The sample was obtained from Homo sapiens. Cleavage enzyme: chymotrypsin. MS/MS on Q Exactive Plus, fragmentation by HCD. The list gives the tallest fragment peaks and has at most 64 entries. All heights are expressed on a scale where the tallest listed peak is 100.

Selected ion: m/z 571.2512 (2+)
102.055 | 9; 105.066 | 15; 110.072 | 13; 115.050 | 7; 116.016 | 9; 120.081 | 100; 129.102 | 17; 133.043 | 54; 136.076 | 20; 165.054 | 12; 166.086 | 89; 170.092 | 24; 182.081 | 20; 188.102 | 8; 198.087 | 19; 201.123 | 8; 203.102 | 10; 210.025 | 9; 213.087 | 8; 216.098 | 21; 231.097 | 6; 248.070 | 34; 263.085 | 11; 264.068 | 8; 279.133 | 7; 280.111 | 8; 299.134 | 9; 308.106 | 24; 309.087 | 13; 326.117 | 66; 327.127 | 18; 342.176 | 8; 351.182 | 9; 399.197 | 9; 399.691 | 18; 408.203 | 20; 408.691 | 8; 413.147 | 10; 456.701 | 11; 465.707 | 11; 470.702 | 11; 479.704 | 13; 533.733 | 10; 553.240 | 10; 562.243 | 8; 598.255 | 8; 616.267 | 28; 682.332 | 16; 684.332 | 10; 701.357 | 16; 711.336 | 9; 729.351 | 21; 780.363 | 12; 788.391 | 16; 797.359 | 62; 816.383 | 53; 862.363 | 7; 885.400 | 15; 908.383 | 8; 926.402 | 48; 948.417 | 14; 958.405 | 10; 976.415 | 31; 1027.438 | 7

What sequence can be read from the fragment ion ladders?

With a charge of 2+, the precursor at m/z 571.2512 amounts to 1140.488 Da as a neutral molecule.

Beginning at water plus a proton (19.018), read the y ions from the C-terminus:
y1 166.086: +147.068 = F
y2 326.117: +160.031 = C(+57.02)
y3 413.147: +87.030 = S
y5 682.332: +269.185 = a gap that fits L/I + R (order open)
y6 797.359: +115.027 = D
y7 926.402: +129.043 = E
The whole peptide (MH+) lies 215.09 above the last y ion, matching a gap that fits N + T, or Q + S (order open)

b-ion ladder, read starting at the N-terminus, from a single proton (1.007):
b(n) 115.050: +114.043 = possibly N, or G + G
b(n) 216.098: +101.048 = T
b(n) 616.267: +400.169 = an open gap
b(n) 729.351: +113.084 = L/I
b(n) 816.383: +87.032 = S
b(n) 976.415: +160.032 = C(+57.02)
End of the b ladder to MH+ - H2O: 147.07 = F

Across the two ladders, b 616.267 to the complement of y 682.332: 156.10 = R

Sequence with mass gaps: <gap 114.043>TEDRLSC(+57.02)F. Mass does not tell L from I, so L stands for either.

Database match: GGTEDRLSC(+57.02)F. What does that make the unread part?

114.043 = GG (calculated 114.043)
The whole peptide comes to 1140.487 Da, against 1140.488 measured.

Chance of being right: 99%
Ion assignments: y1 = 166.086; y2 = 326.117; y3 = 413.147; y5 = 682.332; y6 = 797.359; y7 = 926.402; b2 = 115.050; b3 = 216.098; b6 = 616.267; b7 = 729.351; b8 = 816.383; b8++ = 408.691; b9 = 976.415; y2-H2O = 308.106; y7-H2O = 908.383; y9-H2O++ = 533.733; b3-H2O = 198.087; b4-H2O = 327.127; b6-H2O = 598.255; b7-H2O = 711.336; b8-H2O++ = 399.691; b9-H2O = 958.405; b9-H2O++ = 479.704; a3 = 188.102; a7 = 701.357; a8 = 788.391; a9 = 948.417; precursor-H2O++ = 562.243; internal LS = 201.123; internal TE-CO = 203.102; internal TE-H2O = 213.087; internal TE = 231.097; internal SC(+57.02) = 248.070; immonium E = 102.055; immonium F = 120.081; immonium C(cam) = 133.043